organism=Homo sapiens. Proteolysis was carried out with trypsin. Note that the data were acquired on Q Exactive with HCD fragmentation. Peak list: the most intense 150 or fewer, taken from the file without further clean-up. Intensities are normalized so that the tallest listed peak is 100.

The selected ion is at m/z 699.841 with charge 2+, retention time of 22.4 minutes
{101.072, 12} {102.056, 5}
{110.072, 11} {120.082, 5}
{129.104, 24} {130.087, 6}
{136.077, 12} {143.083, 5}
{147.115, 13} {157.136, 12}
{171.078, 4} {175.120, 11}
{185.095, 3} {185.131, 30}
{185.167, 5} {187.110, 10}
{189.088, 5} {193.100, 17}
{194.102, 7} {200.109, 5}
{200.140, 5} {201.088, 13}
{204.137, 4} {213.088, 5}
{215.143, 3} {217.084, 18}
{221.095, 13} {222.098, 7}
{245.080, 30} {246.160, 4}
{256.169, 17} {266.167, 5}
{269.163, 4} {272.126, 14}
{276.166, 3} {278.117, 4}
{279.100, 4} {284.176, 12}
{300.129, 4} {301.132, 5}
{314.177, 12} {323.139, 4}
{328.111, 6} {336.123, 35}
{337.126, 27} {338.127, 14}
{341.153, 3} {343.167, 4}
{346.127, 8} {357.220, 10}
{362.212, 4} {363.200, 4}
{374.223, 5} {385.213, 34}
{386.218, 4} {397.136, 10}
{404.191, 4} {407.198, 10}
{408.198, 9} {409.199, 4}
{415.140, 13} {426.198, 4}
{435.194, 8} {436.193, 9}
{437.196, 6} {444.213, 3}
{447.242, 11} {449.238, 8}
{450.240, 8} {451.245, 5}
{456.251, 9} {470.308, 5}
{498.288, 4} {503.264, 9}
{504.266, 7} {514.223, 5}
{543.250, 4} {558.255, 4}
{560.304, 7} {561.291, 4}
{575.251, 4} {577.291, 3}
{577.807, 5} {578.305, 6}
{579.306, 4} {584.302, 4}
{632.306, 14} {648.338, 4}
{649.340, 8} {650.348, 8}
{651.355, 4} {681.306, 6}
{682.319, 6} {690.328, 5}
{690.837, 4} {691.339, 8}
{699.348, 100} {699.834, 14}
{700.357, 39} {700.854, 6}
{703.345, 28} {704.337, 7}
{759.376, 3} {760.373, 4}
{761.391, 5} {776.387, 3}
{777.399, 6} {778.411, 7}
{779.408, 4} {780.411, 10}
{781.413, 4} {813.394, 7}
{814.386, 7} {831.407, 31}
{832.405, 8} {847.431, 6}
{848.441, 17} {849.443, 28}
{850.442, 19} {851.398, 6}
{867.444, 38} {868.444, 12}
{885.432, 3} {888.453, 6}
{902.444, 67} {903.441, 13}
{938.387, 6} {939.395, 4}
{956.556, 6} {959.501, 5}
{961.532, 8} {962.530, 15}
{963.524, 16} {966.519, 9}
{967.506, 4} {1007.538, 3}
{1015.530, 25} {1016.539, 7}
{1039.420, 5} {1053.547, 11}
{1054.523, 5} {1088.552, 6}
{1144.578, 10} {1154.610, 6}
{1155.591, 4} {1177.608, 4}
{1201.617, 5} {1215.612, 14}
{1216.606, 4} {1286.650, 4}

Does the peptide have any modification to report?
No modification to report.

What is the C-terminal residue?
Lysine (K).

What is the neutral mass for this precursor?
1397.667 Da. Working: subtract the proton mass 1.00728 from the m/z, then multiply by 2.

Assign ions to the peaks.
y(1)+ +K = 147.115 | y(2)+ +H = 284.176 | y(3)+ +Y = 447.242 | y(6)+ +GYI = 780.411 | y(7)+ +S = 867.444 | y(8)+ +V = 966.519 | y(9)+ +S = 1053.547 | y(10)+ +T = 1154.610 | y(10)++ = 577.807 | b(2)+ +DE = 245.080 | b(3)+ +T = 346.127 | y(1)-H2O+ = 129.104 | y(1)-NH3+ = 130.087 | y(7)-H2O+ = 849.443 | b(3)-H2O+ = 328.111 | b(5)-H2O+ = 514.223 | a(2)+ = 217.084 | p-NH3++ = 691.339 | p++ = 699.834 | VSGY internal = 407.198 | immonium E = 102.056 | immonium H = 110.072 | immonium Y = 136.077 | y(10)++ iso1 = 578.305 | y(6)+ iso1 = 781.413 | y(7)-H2O+ iso1 = 850.442 | y(7)+ iso1 = 868.444

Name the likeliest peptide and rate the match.
DETSVSGYIYHK (confidence 0.99)

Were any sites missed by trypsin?
Missed cleavages: none.

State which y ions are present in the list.
y1, y2, y3, y6, y7, y8, y9 and y10.

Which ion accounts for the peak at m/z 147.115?
The signal at m/z 147.115 corresponds to y(1)+, namely the last residue (K), charge 1+.

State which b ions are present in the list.
b2 and b3.